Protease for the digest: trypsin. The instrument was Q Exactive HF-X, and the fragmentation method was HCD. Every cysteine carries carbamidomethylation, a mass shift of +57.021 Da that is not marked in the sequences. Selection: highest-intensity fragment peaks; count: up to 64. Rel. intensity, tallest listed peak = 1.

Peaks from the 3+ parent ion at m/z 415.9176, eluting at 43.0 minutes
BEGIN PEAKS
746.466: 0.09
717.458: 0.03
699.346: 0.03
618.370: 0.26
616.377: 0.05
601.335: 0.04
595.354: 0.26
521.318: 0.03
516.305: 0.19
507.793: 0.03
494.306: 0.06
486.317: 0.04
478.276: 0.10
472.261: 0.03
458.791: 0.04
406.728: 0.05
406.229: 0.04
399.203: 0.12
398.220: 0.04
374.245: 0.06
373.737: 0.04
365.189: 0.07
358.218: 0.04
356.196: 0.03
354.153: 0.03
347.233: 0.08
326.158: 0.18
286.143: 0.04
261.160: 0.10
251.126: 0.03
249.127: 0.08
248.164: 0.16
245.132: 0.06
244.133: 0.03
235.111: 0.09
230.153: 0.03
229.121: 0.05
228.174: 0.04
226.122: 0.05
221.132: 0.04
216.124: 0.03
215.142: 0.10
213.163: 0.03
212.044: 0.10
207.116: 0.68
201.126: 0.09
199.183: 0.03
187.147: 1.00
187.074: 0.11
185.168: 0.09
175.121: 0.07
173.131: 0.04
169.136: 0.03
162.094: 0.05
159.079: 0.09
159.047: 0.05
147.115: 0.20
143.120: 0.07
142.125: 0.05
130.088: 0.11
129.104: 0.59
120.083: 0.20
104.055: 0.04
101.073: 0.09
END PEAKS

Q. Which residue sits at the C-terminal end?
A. K, lysine.

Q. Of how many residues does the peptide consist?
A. It contains 11 residues.

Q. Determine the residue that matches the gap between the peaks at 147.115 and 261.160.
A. A gap of 114.045 fits asparagine (N), residue mass 114.043.

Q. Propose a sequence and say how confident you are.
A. TIDAVKPFLNK
Estimated confidence: very high
Competing matches: none

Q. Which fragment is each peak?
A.
mz,ion
147.12,y1
261.16,y2
374.25,y3
521.32,y4
618.37,y5
746.47,y6
373.74,y6++
458.79,y8++
516.31,y9++
215.14,b2
129.10,y1-H2O
130.09,y1-NH3
244.13,y2-NH3
507.79,y9-NH3++
187.15,a2
286.14,int(DAV)
358.22,int(PFL)
472.26,int(PFLN)
486.32,int(KPFL)
120.08,Imm-F

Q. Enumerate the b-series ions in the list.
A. b2.

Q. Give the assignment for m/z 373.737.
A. Ion: y6++. m/z: 373.737. Corresponds to the last 6 residues (KPFLNK), charge 2+.

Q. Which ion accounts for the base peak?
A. The ion a2 accounts for m/z 187.147: the first 2 residues (TI), charge 1+, minus CO.